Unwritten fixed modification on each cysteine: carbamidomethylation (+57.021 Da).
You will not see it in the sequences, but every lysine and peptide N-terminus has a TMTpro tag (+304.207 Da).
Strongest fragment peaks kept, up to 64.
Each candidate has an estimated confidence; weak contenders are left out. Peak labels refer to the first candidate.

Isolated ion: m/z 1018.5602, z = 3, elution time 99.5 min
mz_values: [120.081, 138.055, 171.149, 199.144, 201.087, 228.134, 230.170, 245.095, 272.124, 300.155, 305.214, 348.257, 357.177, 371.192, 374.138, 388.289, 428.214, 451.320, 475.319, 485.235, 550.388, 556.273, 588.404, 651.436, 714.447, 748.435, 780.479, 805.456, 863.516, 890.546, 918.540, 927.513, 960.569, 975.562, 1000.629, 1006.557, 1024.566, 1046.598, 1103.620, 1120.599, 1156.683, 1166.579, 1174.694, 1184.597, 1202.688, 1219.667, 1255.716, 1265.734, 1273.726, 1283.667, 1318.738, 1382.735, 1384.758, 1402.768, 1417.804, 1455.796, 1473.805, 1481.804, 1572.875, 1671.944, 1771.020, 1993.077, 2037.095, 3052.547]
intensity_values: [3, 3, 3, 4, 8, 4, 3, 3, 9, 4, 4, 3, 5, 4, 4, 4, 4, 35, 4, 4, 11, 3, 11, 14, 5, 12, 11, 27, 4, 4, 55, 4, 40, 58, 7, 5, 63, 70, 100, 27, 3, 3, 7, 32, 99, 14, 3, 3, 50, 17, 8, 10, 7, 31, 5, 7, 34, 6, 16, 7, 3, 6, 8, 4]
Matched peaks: y1 +K = 451.320, y2 +V = 550.388, y3 +T = 651.436, y4 +E = 780.479, y5 +M[+15.9949] = 927.513, y6 +P = 1024.566, y7 +C = 1184.597, y8 +V = 1283.667, y9 +V = 1382.735, y10 +V = 1481.804, b2 +GL = 475.319, b3 +L = 588.404, b4 +C = 748.435, b5 +G = 805.456, b6 +L = 918.540, b7 +G = 975.562, b8 +A = 1046.598, b9 +G = 1103.620, b10 +V = 1202.688, b11 +A = 1273.726, b12 +E = 1402.768, b13 +A = 1473.805, b14 +V = 1572.875, b15 +V = 1671.944, b16 +V = 1771.020, y5-CH4SO = 863.516, y6-CH4SO = 960.569, y6-H2O = 1006.557, y7-CH4SO = 1120.599, y7-H2O = 1166.579, y8-CH4SO = 1219.667, y9-CH4SO = 1318.738, y10-CH4SO = 1417.804, b11-H2O = 1255.716, b12-H2O = 1384.758, b13-H2O = 1455.796, a6 = 890.546, a10 = 1174.694, internal VV-CO = 171.149, internal VV = 199.144, internal AE = 201.087, internal GLG = 228.134, internal PM[+15.9949] = 245.095, internal AEA = 272.124, internal VAE = 300.155, internal GVAE = 357.177, internal VAEA = 371.192, internal PM[+15.9949]E = 374.138, whole tag = 305.214
Sequence: GLLCGLGAGVAEAVVVVCPM[+15.9949]ETVK
ID confidence: 0.99
Elemental formula: C121[13C]14H231N29[15N]4O39S3
Theoretical neutral mass: 3052.6620 Da
Precursor mass error: -1.1 ppm
Cleavages seen: 22 of 23
Species: Rattus norvegicus
Observed mass: 3052.659 Da
Order not fixed by the main ion series: G1-L2

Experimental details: Organism(s): Rattus norvegicus. Experimental condition: material: hippocampus; time: aged (70 weeks old at start); tmt mix: ethanol gavage and water gavage rats; fraction: 12. The peptides come from proteins digested with trypsin. The spectra were recorded on Q Exactive HF.